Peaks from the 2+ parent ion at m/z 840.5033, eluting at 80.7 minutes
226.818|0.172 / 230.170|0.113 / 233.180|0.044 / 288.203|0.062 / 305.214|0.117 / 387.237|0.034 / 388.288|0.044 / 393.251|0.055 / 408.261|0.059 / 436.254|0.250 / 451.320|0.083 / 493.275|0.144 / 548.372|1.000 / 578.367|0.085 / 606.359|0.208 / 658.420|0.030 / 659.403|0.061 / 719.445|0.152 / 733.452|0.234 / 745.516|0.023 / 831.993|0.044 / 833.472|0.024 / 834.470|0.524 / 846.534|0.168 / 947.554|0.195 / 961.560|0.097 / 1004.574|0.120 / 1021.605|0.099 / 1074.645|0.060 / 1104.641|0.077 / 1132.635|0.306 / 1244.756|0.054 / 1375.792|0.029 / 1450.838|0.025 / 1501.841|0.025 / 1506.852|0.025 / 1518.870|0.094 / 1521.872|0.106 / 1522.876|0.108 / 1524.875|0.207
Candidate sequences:
  (tmtpro)-MGLLDIGQPK(tmtpro) (0.99)
Modified residues: a TMTpro tag on the N-terminus and a TMTpro tag on K10 | Elemental formula: C63[13C]14H132N14[15N]4O20S | Theoretical neutral mass: 1678.9937 Da | Share of listed intensity explained: 76% | Bond coverage: 9 of 9 | Precursor neutral mass: 1678.992 Da
What each peak is: 305.214 is tag ion, 408.261 is a1, 436.254 is b1, 451.320 is y1, 493.275 is b2, 548.372 is y2, 578.367 is a3, 606.359 is b3, 658.420 is y3-H2O, 659.403 is y3-NH3, 719.445 is b4, 733.452 is y4, 831.993 is precursor-NH3++, 834.470 is b5, 846.534 is y5, 947.554 is b6, 961.560 is y6, 1004.574 is b7, 1074.645 is y7, 1104.641 is a8, 1132.635 is b8, 1244.756 is y9

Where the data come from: Peptides were produced with trypsin as the protease. The experiment used Orbitrap Fusion Lumos as its mass spectrometer.